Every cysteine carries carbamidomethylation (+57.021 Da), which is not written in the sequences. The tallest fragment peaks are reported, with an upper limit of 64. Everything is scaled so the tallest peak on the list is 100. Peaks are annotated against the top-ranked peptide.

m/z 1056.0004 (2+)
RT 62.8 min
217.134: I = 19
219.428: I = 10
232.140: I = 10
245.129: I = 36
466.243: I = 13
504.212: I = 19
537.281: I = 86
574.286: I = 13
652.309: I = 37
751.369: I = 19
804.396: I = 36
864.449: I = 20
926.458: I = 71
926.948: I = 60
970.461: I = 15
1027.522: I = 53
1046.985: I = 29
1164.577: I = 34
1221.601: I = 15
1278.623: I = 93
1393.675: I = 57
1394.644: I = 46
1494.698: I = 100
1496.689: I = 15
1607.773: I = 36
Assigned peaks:
- 232.140: y_2
- 466.243: y_4
- 537.281: y_5
- 652.309: y_6
- 751.369: y_7
- 864.449: y_8
- 1027.522: y_9
- 1164.577: y_10
- 1221.601: y_11
- 1278.623: y_12
- 1393.675: y_13
- 1494.698: y_14
- 1607.773: y_15
- 804.396: y_15++
- 926.458: y_17++
- 504.212: b_5
- 574.286: y_10-NH3++
- 1046.985: prec-H2O++
- 217.134: internal PF-CO
- 245.129: internal PF
Best match: DGSPFLTDGGHYIVDASFGR [0.99]
Modifications: none
Chemical formula: C94H135N25O31
Monoisotopic mass: 2109.9756 Da
Precursor mass error: +5.0 ppm
Explained intensity: 84%
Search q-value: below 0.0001
From protein: Ribose-5-phosphate isomerase A (rpiA, Q57DB9)
Position in protein: 169-188
Protein's organism: Brucella abortus
Precursor neutral mass: 2109.986 Da
Order taken from the database: D1-S3, P4-F5, S17-F18, G19-R20

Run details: The sample was sourced from Brucella abortus. The digesting enzyme was trypsin. Instrument of acquisition: Q Exactive.